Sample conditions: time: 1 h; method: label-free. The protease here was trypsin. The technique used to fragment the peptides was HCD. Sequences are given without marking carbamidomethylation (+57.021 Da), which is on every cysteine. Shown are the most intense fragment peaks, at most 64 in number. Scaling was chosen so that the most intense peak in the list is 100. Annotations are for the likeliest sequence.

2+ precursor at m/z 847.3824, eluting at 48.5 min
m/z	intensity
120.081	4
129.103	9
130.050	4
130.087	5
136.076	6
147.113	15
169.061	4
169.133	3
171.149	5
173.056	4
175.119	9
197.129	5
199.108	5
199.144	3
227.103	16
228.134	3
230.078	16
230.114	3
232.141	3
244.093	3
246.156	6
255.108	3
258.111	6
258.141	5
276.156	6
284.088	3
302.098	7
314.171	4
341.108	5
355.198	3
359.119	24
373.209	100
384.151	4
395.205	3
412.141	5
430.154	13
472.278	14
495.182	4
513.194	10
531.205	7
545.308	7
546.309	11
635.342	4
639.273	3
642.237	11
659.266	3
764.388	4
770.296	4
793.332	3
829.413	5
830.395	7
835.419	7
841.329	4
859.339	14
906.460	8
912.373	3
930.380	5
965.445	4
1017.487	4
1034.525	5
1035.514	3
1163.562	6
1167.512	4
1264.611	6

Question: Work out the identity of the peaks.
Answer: 147.113 y1 +K, 276.156 y2 +E, 373.209 y3 +P, 472.278 y4 +V, 635.342 y5 +Y, 764.388 y6 +E, 835.419 y7 +A, 906.460 y8 +A, 1034.525 y9 +Q, 1163.562 y10 +E, 1264.611 y11 +T, 130.050 b1 +[Acetyl]-S, 302.098 b3 +GD, 359.119 b4 +G, 430.154 b5 +A, 531.205 b6 +T, 859.339 b9 +EQA, 930.380 b10 +A, 129.103 y1-H2O, 130.087 y1-NH3, 355.198 y3-H2O, 1017.487 y9-NH3, 169.061 b2-H2O, 284.088 b3-H2O, 341.108 b4-H2O, 412.141 b5-H2O, 513.194 b6-H2O, 642.237 b7-H2O, 770.296 b8-H2O, 841.329 b9-H2O, 912.373 b10-H2O, 169.133 internal VP-CO, 173.056 internal GD, 197.129 internal VP, 199.108 internal PE-CO, 227.103 internal PE, 230.078 internal GDG, 230.114 internal GAT, 244.093 internal DGA, 258.111 internal EQ, 136.076 Y immonium

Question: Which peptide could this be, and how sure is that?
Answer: [Acetyl]-SGDGATEQAAEYVPEK - 99%

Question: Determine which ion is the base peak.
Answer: That peak, m/z 373.209, is y3: the last 3 residues (PEK), charge 1+.

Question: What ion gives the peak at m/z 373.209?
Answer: The peak at m/z 373.209 is y3: the last 3 residues (PEK), charge 1+.

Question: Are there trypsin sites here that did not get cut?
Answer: No.